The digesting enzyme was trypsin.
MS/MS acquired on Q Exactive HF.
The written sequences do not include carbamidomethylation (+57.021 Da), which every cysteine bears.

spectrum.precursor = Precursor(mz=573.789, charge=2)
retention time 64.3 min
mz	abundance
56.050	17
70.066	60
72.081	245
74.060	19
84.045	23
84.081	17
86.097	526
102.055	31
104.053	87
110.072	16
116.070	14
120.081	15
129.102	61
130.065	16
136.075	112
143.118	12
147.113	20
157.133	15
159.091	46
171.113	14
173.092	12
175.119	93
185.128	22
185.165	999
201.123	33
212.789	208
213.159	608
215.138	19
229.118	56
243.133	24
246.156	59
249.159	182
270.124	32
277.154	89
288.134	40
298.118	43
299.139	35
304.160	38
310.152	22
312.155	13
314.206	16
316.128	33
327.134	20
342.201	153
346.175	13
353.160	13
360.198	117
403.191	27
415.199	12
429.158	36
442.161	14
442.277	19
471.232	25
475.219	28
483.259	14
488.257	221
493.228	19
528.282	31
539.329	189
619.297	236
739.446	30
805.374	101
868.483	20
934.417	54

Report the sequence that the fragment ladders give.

Precursor neutral mass is 1145.563 Da (m/z 573.789, charge state 2+).

The y series goes from the C-terminus, and its starting value is water plus a proton (19.018):
y1 175.119: +156.101 = R
y2 246.156: +71.037 = A
y3 360.198: +114.042 = N
y4 488.257: +128.059 = Q
y5 619.297: +131.040 = M
y6 805.374: +186.077 = W
y7 934.417: +129.043 = E
Last y ion to whole peptide (MH+): 212.15 = a gap (could be L/I + V, in either order)

Series: b; read from: N-terminus; start: a proton (1.007):
b2 213.159: +212.152 = a gap (could be L/I + V, in either order)
b3 342.201: +129.042 = E
b4 528.282: +186.081 = W

What the steps support is [212.152]EWMQNAR; they leave the rest open.

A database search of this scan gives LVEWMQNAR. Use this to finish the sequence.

- LV: calculated 212.152, observed 212.152
Calculated mass 1145.565 Da; observed 1145.563 Da.

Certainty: 99%
Peak annotations:
| m/z | ion |
|---|---|
| 175.119 | y(1) |
| 246.156 | y(2) |
| 360.198 | y(3) |
| 488.257 | y(4) |
| 619.297 | y(5) |
| 310.152 | y(5)^2+ |
| 805.374 | y(6) |
| 403.191 | y(6)^2+ |
| 934.417 | y(7) |
| 213.159 | b(2) |
| 342.201 | b(3) |
| 528.282 | b(4) |
| 471.232 | y(4)-NH3 |
| 185.165 | a(2) |
| 314.206 | a(3) |
| 201.123 | internal VE-CO |
| 229.118 | internal VE |
| 288.134 | internal EW-CO |
| 298.118 | internal EW-H2O |
| 316.128 | internal EW |
| 415.199 | internal VEW |
| 72.081 | immonium V |
| 84.045 | immonium E-H2O |
| 86.097 | immonium L/I |
| 102.055 | immonium E |
| 104.053 | immonium M |
| 159.091 | immonium W |